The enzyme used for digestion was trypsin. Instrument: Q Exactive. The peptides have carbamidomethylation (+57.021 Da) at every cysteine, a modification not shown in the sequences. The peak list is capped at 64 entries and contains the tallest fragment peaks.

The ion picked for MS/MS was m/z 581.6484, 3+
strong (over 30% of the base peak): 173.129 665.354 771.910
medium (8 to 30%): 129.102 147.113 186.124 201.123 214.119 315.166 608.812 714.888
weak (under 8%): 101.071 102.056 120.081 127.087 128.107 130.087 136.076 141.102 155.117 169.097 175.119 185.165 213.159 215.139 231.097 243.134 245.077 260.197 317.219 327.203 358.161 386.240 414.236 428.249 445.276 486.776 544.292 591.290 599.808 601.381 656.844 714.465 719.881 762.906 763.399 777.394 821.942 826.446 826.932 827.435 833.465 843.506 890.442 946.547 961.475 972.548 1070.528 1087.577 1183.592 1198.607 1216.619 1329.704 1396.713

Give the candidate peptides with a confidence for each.
TVNVLEDEEIRQGIK (prob. 99%)

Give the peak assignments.
147.113: y1 +K | 260.197: y2 +I | 317.219: y3 +G | 445.276: y4 +Q | 601.381: y5 +R | 714.465: y6 +I | 843.506: y7 +E | 972.548: y8 +E | 486.776: y8++ | 1087.577: y9 +D | 544.292: y9++ | 1216.619: y10 +E | 608.812: y10++ | 1329.704: y11 +L | 665.354: y11++ | 714.888: y12++ +V | 771.910: y13++ +N | 201.123: b2 +TV | 315.166: b3 +N | 414.236: b4 +V | 129.102: y1-H2O | 130.087: y1-NH3 | 428.249: y4-NH3 | 1198.607: y10-H2O | 599.808: y10-H2O++ | 656.844: y11-NH3++ | 762.906: y13-H2O++ | 763.399: y13-NH3++ | 173.129: a2 | 386.240: a4 | 185.165: int VL-CO | 186.124: int VN-CO | 213.159: int VL | 214.119: int VN | 215.139: int LE-CO | 243.134: int LE | 245.077: int ED | 327.203: int NVL | 358.161: int LED | 101.071: Q immonium | 102.056: E immonium

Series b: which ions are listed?
b2, b3 and b4.

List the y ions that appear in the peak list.
y1, y2, y3, y4, y5, y6, y7, y8, y9, y10, y11, y12 and y13.